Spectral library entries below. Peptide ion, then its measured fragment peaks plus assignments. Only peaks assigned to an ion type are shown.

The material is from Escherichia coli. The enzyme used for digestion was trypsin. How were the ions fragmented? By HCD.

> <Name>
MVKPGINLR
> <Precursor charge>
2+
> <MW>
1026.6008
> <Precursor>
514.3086
• 155.082 — 3 (internal PG),
• 175.119 — 15 (y1),
• 203.121 — 17 (a2),
• 228.172 — 5 (internal VK),
• 231.117 — 3 (b2),
• 288.203 — 15 (y2),
• 335.206 — 6 (y6 2+),
• 390.744 — 3 (y7-NH3 2+),
• 399.254 — 14 (y7 2+),
• 572.353 — 6 (y5),
• 652.384 — 3 (y6-NH3),
• 669.405 — 100 (y6),
• 797.500 — 14 (y7)
$$$$
Conf.: 99%

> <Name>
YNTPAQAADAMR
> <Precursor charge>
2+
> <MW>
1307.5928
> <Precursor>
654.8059
• 175.119 — 28 (y1),
• 278.113 — 38 (b2),
• 377.197 — 11 (y3),
• 379.160 — 11 (b3),
• 465.727 — 25 (y9 2+),
• 507.242 — 15 (y10-H2O 2+),
• 516.249 — 11 (y10 2+),
• 563.262 — 14 (y5),
• 634.299 — 26 (y6),
• 762.360 — 29 (y7),
• 833.396 — 20 (y8),
• 930.448 — 100 (y9),
• 1031.498 — 18 (y10)
$$$$
Conf.: 99%

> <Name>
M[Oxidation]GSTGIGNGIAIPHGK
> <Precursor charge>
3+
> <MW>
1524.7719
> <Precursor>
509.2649
• 172.072 — 13 (internal GN),
• 204.134 — 9 (y2),
• 205.064 — 19 (b2),
• 229.094 — 6 (internal GNG),
• 235.119 — 18 (internal PH),
• 292.096 — 4 (b3),
• 341.192 — 15 (y3),
• 420.236 — 28 (y4-H2O),
• 432.154 — 4 (b5-H2O),
• 438.246 — 100 (y4),
• 450.164 — 7 (b5),
• 499.250 — 9 (b6-CH4SO),
• 535.253 — 5 (a6),
• 545.239 — 5 (b6-H2O),
• 551.330 — 16 (y5),
• 556.273 — 5 (b7-CH4SO),
• 563.246 — 9 (b6),
• 602.263 — 4 (b7-H2O),
• 622.367 — 86 (y6),
• 727.336 — 9 (b9-CH4SO),
• 735.447 — 7 (y7),
• 773.324 — 7 (b9-H2O),
• 774.311 — 6 (b9-NH3),
• 791.334 — 15 (b9),
• 963.538 — 6 (y10)
$$$$
Conf.: 99%